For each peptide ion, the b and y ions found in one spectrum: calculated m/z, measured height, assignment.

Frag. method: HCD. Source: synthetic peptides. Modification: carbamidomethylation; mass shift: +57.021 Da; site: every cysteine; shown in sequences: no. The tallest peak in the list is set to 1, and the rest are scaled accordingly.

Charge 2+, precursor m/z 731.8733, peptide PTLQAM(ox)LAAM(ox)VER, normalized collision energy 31
BEGIN PEAKS
175.119|0.350 = y1
199.108|0.830 = b2
304.162|0.170 = y2
312.192|0.390 = b3
403.230|0.150 = y3
440.250|0.690 = b4
476.733|0.030 = y8++
511.287|0.350 = b5
550.265|0.220 = y4
576.281|0.080 = y10++
621.302|0.580 = y5
632.823|0.260 = y11++
658.323|0.180 = b6
683.347|0.030 = y12++
692.340|0.810 = y6
771.407|0.100 = b7
805.424|0.630 = y7
842.444|0.090 = b8
913.481|0.070 = b9
952.459|0.550 = y8
1023.496|1.000 = y9
1060.517|0.040 = b10
1151.555|0.510 = y10
1264.639|0.190 = y11
1365.687|0.080 = y12
END PEAKS

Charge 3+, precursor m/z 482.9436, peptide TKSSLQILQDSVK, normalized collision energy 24
BEGIN PEAKS
147.113|0.060 = y1
230.150|0.060 = b2
246.181|0.010 = y2
259.153|0.040 = b5++
288.653|0.030 = y5++
323.182|0.370 = b6++
333.213|0.060 = y3
345.195|0.230 = y6++
379.724|0.110 = b7++
401.737|0.090 = y7++
404.214|0.040 = b4
436.266|0.030 = b8++
448.240|0.180 = y4
465.766|0.030 = y8++
517.298|0.210 = b5
576.299|0.790 = y5
609.340|0.030 = y11++
645.357|0.620 = b6
673.388|0.020 = y12++
689.383|1.000 = y6
758.441|0.400 = b7
802.467|0.630 = y7
871.525|0.030 = b8
930.525|0.040 = y8
END PEAKS

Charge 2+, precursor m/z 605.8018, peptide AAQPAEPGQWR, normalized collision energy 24
BEGIN PEAKS
143.081|0.140 = b2
271.140|0.260 = b3
322.169|0.010 = y5++
361.198|0.020 = y2
368.193|0.010 = b4
439.230|0.020 = b5
470.735|0.470 = y8++
534.765|0.100 = y9++
568.273|0.080 = b6
643.331|0.360 = y5
772.374|0.060 = y6
843.411|0.040 = y7
940.464|1.000 = y8
END PEAKS

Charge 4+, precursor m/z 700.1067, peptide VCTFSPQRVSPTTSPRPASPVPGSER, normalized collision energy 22
BEGIN PEAKS
260.106|0.278 = b2
273.138|0.056 = y5++
361.154|0.056 = b3
538.271|0.028 = b9++
545.268|0.056 = y5
545.953|0.083 = y16+++
581.787|0.111 = b10++
735.057|0.194 = y21+++
751.720|0.028 = b21+++
764.068|0.167 = y22+++
813.091|0.222 = y23+++
818.426|0.250 = y16++
846.773|1.000 = y24+++
861.942|0.056 = y17++
900.117|0.111 = y25+++
END PEAKS

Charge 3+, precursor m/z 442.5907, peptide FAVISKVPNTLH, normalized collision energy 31
BEGIN PEAKS
156.077|1.000 = y1
219.113|0.260 = b2
269.161|0.040 = y2
291.156|0.040 = y5++
318.181|0.050 = b3
370.208|0.020 = y3
404.737|0.040 = y7++
448.253|0.090 = y8++
484.251|0.020 = y4
504.795|0.080 = y9++
554.330|0.050 = y10++
581.304|0.400 = y5
589.848|0.040 = y11++
680.373|0.100 = y6
808.468|0.030 = y7
895.500|0.100 = y8
END PEAKS

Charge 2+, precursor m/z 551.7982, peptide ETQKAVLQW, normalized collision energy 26
BEGIN PEAKS
205.097|1.000 = y1
231.098|0.060 = b2
333.156|0.250 = y2
359.156|0.020 = b3
385.724|0.030 = b7++
436.753|0.010 = y7++
446.240|0.110 = y3
449.753|0.050 = b8++
487.251|0.020 = b4
545.308|0.010 = y4
558.288|0.060 = b5
616.345|0.010 = y5
657.357|0.220 = b6
744.440|0.050 = y6
770.441|0.240 = b7
872.499|0.060 = y7
898.499|0.280 = b8
END PEAKS

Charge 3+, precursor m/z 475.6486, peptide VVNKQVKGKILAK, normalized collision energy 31
BEGIN PEAKS
147.113|0.290 = y1
199.144|0.170 = b2
218.150|0.090 = y2
313.187|0.030 = b3
315.221|0.020 = y6++
331.234|0.040 = y3
379.268|0.020 = y7++
428.803|0.020 = y8++
441.282|0.010 = b4
444.318|0.030 = y4
491.314|0.020 = b9++
492.832|0.040 = y9++
547.856|0.030 = b10++
556.879|0.110 = y10++
569.341|0.040 = b5
572.413|0.010 = y5
604.398|0.050 = b11++
613.901|1.000 = y11++
629.434|0.150 = y6
663.435|0.520 = y12++
668.409|0.030 = b6
757.529|0.060 = y7
856.598|0.040 = y8
984.656|0.040 = y9
END PEAKS

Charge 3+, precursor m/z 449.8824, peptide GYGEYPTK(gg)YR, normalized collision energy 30
BEGIN PEAKS
175.119|0.060 = y1
221.092|0.170 = b2
278.114|0.040 = b3
338.182|0.180 = y2
341.188|0.020 = y4++
389.714|0.840 = y5++
407.156|0.030 = b4
471.246|0.280 = y6++
535.767|0.020 = y7++
564.278|0.020 = y8++
570.219|0.030 = b5
580.320|0.190 = y3
681.368|0.300 = y4
778.421|1.000 = y5
941.484|0.120 = y6
END PEAKS

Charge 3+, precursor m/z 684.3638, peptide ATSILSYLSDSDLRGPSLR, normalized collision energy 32
BEGIN PEAKS
173.092|0.080 = b2
175.119|0.070 = y1
260.124|0.050 = b3
373.208|0.060 = b4
399.751|0.220 = y7++
472.288|0.010 = y4
486.292|0.010 = b5
500.780|0.210 = y9++
529.309|0.040 = y5
558.294|0.030 = y10++
601.810|0.170 = y11++
658.352|0.250 = y12++
739.884|0.310 = y13++
783.400|1.000 = y14++
798.494|0.050 = y7
839.942|0.780 = y15++
896.484|0.110 = y16++
940.000|0.280 = y17++
1000.553|0.010 = y9
END PEAKS

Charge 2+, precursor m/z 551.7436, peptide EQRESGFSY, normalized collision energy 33
BEGIN PEAKS
182.081|1.000 = y1
269.113|0.660 = y2
344.156|0.010 = b6++
414.210|0.050 = b3
461.207|0.010 = b8++
543.252|0.080 = b4
630.284|0.050 = b5
687.306|0.320 = b6
834.374|0.530 = b7
845.379|0.060 = y7
921.406|0.260 = b8
END PEAKS